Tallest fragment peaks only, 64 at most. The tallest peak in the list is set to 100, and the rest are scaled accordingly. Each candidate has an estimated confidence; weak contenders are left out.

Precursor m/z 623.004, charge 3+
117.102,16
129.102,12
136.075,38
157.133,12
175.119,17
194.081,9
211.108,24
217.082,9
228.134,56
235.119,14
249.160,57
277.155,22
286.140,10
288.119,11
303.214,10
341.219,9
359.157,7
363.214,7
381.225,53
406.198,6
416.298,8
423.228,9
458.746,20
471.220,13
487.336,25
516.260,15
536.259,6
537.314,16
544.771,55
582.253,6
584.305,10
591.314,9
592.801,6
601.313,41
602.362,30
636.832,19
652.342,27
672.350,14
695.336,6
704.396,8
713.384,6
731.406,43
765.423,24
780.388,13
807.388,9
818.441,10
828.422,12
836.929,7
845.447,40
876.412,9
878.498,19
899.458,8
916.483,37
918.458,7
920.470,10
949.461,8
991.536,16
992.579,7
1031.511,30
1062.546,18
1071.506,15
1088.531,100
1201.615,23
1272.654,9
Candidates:
* LYEPTSGQILIDGVPHK [99%]
PTMs: none; Molecular formula: C85H135N21O26; Calculated mass: 1865.9887 Da; Matched intensity: 28%; Bond coverage: 7 of 16; Protein match: ABC transporter B member 26 (KIW84_023056, A0A9D4YHW5); Location: 551-567; Taxon: Pisum sativum; Measured neutral mass: 1865.990 Da
Assignments: 249.16 (a2); 381.23 (y3); 731.41 (y14++); 136.08 (imm. Y); 652.34 (y6); 765.42 (y7); 277.16 (b2); 537.31 (y5); 471.22 (PTSGQ internal); 129.10 (y1-H2O); 286.14 (PTS internal); 584.31 (PTSGQI internal); 876.41 (b8); 363.21 (y3-H2O); 406.20 (b3)
Likely co-fragmented peptide: VQLADKYLSEAALGDANEDAIKR, 4+, precursor 623.33. Ions: 175.12 (y1); 228.13 (b2); 303.21 (y2); 341.22 (b3); 416.30 (y3); 487.34 (y4); 602.36 (y5); 818.44 (b7); 845.45 (y7); 916.48 (y8); 1031.51 (y9); 1088.53 (y10); 1201.62 (y11); 1272.65 (y12)

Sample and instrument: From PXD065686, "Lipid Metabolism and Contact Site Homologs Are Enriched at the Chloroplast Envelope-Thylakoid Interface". Biological source: Lathyrus oleraceus. Sample conditions: material: chloroplast membrane fraction; extract: sucrose gradient membrane fraction, in-gel tryptic digest. The proteins were cleaved with trypsin. What were the spectra measured on? Orbitrap Eclipse.